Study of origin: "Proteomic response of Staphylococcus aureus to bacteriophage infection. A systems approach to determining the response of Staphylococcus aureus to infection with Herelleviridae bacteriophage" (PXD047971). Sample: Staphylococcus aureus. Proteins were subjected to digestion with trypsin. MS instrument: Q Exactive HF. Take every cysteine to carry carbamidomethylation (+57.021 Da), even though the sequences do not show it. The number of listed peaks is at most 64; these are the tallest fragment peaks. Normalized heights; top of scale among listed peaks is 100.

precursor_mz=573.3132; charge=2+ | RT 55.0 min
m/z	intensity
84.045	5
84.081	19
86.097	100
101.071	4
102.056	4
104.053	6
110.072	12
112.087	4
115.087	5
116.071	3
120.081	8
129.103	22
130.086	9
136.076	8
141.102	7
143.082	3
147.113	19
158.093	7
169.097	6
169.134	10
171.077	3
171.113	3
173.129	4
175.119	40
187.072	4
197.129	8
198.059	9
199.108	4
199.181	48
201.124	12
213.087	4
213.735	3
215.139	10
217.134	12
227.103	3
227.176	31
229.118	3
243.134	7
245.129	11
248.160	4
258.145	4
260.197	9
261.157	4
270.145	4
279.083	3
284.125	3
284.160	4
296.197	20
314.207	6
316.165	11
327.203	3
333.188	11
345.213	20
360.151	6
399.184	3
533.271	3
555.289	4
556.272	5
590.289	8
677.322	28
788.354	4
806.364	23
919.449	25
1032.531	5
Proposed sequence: ILLESGAEGTR
Conf.: 0.99
Mass error: +2.7 ppm | Share of listed intensity explained: 54% | Neutral mass: 1144.612 Da
Identified fragments:
86.097: imm(L/I)
199.181: a2
175.119: y1
227.176: b2
677.322: y7
919.449: y9
806.364: y8
316.165: y3-NH3
333.188: y3
215.139: int LE-CO
590.289: y6
243.134: int LE
158.093: y1-NH3
84.045: imm(E-H2O)
1032.531: y10
102.056: imm(E)
187.072: int EG
788.354: y8-H2O
112.087: imm(R-NH3)
533.271: y5